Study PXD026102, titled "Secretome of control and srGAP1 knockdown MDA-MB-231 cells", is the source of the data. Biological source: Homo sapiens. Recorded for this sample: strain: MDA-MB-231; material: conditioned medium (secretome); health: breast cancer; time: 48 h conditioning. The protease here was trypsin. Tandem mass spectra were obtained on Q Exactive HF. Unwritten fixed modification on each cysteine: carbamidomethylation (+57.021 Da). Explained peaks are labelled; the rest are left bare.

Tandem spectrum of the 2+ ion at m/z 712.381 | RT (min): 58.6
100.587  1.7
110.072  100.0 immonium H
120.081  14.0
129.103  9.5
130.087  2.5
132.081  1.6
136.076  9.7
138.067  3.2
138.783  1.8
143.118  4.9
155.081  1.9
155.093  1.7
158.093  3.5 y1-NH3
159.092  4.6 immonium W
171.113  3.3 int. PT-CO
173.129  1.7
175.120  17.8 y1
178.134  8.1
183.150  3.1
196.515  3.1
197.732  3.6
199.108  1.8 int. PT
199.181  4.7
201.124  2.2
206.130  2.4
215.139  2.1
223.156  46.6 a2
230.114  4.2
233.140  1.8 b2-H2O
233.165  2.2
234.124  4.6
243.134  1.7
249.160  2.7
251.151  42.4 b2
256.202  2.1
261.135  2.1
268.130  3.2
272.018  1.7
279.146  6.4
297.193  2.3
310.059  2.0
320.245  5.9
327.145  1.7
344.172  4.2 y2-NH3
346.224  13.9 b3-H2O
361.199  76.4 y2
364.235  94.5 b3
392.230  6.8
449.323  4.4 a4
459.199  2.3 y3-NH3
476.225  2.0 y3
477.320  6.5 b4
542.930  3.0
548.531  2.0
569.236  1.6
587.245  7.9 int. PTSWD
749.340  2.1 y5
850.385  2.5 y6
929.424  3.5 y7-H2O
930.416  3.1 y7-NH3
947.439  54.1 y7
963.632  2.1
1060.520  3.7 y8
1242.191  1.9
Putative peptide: IHLLPTSWDWR
P(correct): 45%
Also possible: ILHLPTSWDWR [30%]